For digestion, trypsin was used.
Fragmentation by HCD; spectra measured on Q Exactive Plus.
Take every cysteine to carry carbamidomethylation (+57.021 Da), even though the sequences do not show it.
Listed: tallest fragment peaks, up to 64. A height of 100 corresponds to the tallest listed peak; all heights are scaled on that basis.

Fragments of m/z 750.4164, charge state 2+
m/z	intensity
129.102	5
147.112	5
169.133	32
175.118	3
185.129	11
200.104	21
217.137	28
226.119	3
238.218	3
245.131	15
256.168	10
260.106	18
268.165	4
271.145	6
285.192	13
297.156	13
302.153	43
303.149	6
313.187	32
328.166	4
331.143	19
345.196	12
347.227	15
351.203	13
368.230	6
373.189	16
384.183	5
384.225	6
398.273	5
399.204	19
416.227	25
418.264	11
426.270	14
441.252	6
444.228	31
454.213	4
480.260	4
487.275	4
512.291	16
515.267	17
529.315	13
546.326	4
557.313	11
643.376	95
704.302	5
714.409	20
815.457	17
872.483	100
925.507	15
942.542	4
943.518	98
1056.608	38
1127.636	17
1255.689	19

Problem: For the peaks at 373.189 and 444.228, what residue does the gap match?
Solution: The step is 71.039; alanine (A) has residue mass 71.037 and matches it.

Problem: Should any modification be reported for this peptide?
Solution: No, none to report.

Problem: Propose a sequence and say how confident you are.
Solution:
1. LMGAALAGTAPGAASLK: secure

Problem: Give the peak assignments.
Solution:
ion	m/z
y1-H2O+	129.102
y1+	147.112
int AL	185.129
int GAA	200.104
a2+	217.137
int APG	226.119
b2+	245.131
int MGA	260.106
int APGA	297.156
b3+	302.153
int GAAL	313.187
int MGAA	331.143
a4+	345.196
y3+	347.227
b4+	373.189
y4+	418.264
b5+	444.228
a6+	529.315
y6+	546.326
b6+	557.313
y7+	643.376
y8+	714.409
y9+	815.457
y10+	872.483
y11-H2O+	925.507
y11+	943.518
y12+	1056.608
y13+	1127.636
y15+	1255.689

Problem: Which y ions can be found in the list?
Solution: y1, y3, y4, y6, y7, y8, y9, y10, y11, y12, y13 and y15.

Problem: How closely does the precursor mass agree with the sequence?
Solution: The m/z should be 750.4162 in theory, so the error is +0.3 ppm.

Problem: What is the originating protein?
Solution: Uncharacterized protein (CCNA_03102, A0A0H3CCD8), residues 211 to 227.

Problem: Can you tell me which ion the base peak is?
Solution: m/z 872.483 is identified as y10+, representing the last 10 residues (GTAPGAASLK), charge 1+.